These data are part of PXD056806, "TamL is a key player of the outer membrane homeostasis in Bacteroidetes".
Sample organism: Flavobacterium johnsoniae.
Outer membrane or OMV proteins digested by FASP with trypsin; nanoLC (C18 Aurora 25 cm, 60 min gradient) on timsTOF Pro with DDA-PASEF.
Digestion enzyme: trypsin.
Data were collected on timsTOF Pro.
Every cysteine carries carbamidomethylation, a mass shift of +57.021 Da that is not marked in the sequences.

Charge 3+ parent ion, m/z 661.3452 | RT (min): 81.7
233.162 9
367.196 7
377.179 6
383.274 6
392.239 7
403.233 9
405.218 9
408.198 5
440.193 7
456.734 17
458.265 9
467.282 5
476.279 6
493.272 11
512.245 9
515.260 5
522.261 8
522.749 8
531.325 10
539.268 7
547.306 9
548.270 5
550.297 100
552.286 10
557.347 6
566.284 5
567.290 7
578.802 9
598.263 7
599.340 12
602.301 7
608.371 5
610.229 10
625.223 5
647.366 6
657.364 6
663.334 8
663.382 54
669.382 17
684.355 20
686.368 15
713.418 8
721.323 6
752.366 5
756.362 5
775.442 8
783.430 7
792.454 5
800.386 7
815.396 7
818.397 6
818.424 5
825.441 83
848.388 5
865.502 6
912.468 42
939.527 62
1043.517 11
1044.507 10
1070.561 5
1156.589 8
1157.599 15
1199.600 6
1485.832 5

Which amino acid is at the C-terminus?
Arginine, symbol R.

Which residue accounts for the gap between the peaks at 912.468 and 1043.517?
gap=131.049; residue=methionine (M); residue mass=131.040

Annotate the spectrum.
y3 +LDR (403.23) | y4 +F (550.30) | y5 +L (663.38) | y7 +LY (939.53) | y8 +M (1070.56) | y9 +E (1199.60) | b5 (599.34) | b6 +S (686.37) | b7 +P (783.43) | b8 +E (912.47) | b8²⁺ (456.73) | b9 +M (1043.52) | b9²⁺ (522.26) | b10 +L (1156.59) | b10²⁺ (578.80) | y6-NH3²⁺ (405.22) | MLY internal (408.20)

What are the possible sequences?
DIKLESPEMLYLFLDR
Assignment confidence: firm, 99%